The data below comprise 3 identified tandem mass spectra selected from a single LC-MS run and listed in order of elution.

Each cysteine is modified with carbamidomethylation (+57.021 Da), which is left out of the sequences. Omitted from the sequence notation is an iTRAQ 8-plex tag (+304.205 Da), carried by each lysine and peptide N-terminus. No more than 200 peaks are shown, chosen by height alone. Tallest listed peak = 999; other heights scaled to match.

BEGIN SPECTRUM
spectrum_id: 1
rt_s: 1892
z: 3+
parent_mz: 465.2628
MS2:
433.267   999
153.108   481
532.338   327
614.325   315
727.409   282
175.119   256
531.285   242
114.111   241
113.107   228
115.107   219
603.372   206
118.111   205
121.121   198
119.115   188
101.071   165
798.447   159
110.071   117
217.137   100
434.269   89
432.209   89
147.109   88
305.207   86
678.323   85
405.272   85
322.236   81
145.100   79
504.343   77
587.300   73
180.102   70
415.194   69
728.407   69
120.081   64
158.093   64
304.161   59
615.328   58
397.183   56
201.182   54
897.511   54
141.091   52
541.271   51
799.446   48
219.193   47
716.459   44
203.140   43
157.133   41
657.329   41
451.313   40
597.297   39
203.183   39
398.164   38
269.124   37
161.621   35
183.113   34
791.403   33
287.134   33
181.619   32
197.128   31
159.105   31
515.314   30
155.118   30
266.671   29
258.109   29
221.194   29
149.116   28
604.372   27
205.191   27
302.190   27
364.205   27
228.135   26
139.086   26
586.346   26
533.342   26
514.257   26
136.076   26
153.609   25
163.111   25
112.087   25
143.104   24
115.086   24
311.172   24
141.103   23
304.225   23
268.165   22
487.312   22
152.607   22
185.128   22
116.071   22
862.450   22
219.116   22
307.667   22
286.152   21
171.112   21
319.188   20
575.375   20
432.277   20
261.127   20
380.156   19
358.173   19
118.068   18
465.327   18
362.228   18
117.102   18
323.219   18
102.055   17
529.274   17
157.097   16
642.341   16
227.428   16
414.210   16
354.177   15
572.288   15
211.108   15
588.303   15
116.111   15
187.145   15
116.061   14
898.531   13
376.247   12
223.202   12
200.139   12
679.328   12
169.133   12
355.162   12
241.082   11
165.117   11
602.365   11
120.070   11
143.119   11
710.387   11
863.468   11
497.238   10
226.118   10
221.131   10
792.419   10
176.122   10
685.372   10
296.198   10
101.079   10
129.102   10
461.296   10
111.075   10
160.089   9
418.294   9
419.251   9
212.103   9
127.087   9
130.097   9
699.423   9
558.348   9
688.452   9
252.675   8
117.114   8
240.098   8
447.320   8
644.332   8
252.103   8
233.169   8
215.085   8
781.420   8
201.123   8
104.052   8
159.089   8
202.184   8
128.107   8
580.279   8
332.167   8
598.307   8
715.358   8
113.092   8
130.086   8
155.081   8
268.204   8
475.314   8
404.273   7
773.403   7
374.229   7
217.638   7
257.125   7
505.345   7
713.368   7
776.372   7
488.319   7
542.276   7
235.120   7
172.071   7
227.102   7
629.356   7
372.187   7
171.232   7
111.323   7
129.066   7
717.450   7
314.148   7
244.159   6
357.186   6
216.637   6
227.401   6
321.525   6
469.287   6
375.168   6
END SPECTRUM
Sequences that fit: {"QVALM(ox)VQER": "99%"}
Fragment annotation: y1 (175.119); y2 (304.161); y4 (531.285); y5 (678.323); y6 (791.403); y7 (862.450); b1 (433.267); b2 (532.338); b3 (603.372); b4 (716.459); y1-NH3 (158.093); y2-H2O (286.152); y2-NH3 (287.134); y3-H2O (414.210); y3-NH3 (415.194); y4-NH3 (514.257); y5-CH4SO (614.325); y6-CH4SO (727.409); y6-H2O (773.403); y7-CH4SO (798.447); y8-CH4SO (897.511); b2-NH3 (515.314); b3-NH3 (586.346); b4-NH3 (699.423); a1 (405.272); a2 (504.343); a3 (575.375); int. AL-CO (157.133); int. VA (171.112); int. AL (185.128); int. VQ-CO (200.139); int. VQ (228.135); int. QE-H2O (240.098); int. QE (258.109); int. LM(ox) (261.127); int. M(ox)VQ (375.168); immonium Q (101.071); immonium E (102.055); immonium M (104.052); immonium R-NH3 (112.087); reporter ion (113.107); reporter ion (114.111); reporter ion (115.107); reporter ion (116.111); reporter ion (117.102); reporter ion (117.114); reporter ion (118.111); reporter ion (119.115); reporter ion (121.121); y1 M+1 (176.122); b1 M+1 (434.269); a2 M+1 (505.345); b2 M+1 (533.342); b3 M+1 (604.372); y5-CH4SO M+1 (615.328); y5 M+1 (679.328); y6-CH4SO M+1 (728.407); y7-CH4SO M+1 (799.446)

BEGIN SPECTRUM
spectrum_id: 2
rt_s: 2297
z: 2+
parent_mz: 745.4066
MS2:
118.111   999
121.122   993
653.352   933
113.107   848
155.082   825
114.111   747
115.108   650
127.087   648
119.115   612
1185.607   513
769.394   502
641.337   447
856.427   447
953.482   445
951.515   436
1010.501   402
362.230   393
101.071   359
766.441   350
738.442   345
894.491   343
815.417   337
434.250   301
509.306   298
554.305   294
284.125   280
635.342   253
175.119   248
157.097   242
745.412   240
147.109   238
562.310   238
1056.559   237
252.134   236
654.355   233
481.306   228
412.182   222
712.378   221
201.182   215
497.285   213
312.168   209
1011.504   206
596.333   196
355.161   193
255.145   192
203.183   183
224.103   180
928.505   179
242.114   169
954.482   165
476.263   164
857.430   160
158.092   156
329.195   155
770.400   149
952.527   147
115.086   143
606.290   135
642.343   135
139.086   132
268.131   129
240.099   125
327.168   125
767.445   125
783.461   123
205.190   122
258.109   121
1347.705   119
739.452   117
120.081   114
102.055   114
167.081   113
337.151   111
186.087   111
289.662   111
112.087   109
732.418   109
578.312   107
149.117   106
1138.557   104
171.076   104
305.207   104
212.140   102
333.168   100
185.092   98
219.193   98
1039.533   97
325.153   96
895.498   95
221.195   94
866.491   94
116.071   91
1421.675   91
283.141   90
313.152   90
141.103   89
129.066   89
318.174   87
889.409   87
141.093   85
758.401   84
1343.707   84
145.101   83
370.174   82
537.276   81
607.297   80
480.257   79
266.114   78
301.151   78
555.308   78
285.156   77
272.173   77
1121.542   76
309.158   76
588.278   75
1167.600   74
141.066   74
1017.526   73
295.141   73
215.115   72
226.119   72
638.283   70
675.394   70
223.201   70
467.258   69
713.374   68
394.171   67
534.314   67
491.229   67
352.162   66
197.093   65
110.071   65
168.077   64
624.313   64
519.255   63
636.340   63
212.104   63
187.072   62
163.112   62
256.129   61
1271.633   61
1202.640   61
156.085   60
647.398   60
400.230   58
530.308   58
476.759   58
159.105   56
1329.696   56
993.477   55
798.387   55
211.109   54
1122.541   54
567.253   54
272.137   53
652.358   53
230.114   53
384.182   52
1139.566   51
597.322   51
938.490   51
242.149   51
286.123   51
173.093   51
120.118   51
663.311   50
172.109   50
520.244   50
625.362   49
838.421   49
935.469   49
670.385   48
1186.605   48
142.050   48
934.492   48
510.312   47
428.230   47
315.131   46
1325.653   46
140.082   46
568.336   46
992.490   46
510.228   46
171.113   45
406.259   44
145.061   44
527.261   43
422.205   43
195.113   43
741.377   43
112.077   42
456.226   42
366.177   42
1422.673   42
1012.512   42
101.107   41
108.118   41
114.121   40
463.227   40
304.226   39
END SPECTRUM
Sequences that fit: {"EQLGPMGLAGGR": "90%"}
Fragment annotation: y1 (175.119); y6 (530.308); y8 (758.401); y9 (815.417); y10 (928.505); y11 (1056.559); b1 (434.250); b2 (562.310); b3 (675.394); b4 (732.418); b7 (1017.526); y1-NH3 (158.092); y2-NH3 (215.115); y3-NH3 (272.137); y8-NH3 (741.377); y9-NH3 (798.387); y11-NH3 (1039.533); a1 (406.259); a2 (534.314); a3 (647.398); prec(2+) (745.412); immonium Q (101.071); immonium E (102.055); immonium R-NH3 (112.087); reporter ion (113.107); reporter ion (114.111); reporter ion (114.121); reporter ion (115.108); reporter ion (118.111); reporter ion (119.115); reporter ion (120.118); reporter ion (121.122)

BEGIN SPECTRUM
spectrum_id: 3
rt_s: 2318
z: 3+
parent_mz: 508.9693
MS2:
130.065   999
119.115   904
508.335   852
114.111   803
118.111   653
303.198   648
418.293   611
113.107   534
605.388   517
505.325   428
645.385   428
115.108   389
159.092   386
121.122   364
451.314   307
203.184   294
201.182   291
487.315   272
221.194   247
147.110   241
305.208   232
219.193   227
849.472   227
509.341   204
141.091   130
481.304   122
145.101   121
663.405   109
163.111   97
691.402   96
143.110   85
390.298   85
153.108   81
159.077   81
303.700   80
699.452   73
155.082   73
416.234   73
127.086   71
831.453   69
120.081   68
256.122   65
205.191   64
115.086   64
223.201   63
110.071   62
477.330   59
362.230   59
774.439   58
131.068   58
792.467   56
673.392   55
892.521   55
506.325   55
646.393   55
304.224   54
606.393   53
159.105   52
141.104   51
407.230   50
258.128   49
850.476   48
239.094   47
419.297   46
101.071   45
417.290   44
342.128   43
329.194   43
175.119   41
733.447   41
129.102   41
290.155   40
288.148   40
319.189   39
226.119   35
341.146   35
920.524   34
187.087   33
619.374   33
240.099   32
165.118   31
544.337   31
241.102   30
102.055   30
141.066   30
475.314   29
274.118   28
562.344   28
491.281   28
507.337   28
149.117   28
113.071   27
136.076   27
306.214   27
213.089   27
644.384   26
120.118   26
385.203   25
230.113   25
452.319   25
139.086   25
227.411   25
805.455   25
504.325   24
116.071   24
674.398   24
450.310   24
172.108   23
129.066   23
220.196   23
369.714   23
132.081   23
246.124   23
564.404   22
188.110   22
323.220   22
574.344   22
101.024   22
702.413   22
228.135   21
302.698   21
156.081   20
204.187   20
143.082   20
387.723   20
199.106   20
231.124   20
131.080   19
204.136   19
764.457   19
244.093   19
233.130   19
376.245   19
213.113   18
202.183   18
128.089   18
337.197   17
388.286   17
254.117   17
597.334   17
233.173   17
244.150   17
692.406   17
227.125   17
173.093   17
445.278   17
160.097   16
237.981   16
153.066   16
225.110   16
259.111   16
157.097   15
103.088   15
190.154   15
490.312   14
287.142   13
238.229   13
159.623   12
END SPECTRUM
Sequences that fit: {"LSWTGAPGK": "99%"}
Fragment annotation: y1 (451.314); y3 (605.388); y3(2+) (303.198); y5 (733.447); b1 (418.293); b2 (505.325); b3 (691.402); b5 (849.472); b2-H2O (487.315); b3-H2O (673.392); b4-H2O (774.439); b5-H2O (831.453); a1 (390.298); a2 (477.330); a3 (663.405); int. GAP (226.119); int. TGA (230.113); immonium W (159.092); tag ion (305.208); reporter ion (113.107); reporter ion (114.111); reporter ion (115.108); reporter ion (118.111); reporter ion (119.115); reporter ion (120.118); reporter ion (121.122); immonium W M+1 (160.097); y3(2+) M+1 (303.700); tag ion M+1 (306.214); b1 M+1 (419.297); y1 M+1 (452.319); b2 M+1 (506.325); y3 M+1 (606.393); b3-H2O M+1 (674.398); b3 M+1 (692.406); b5 M+1 (850.476)

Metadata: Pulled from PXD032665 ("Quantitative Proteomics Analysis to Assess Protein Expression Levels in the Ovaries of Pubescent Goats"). The sample was obtained from Capra hircus. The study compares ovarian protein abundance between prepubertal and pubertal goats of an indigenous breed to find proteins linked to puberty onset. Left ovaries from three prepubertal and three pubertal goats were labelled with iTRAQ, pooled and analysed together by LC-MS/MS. Sample conditions: strain: Anhui white goat; material: ovary; itraq mix: prepubertal and pubertal ovaries. The digesting enzyme was trypsin. Spectrometer: Q Exactive HF.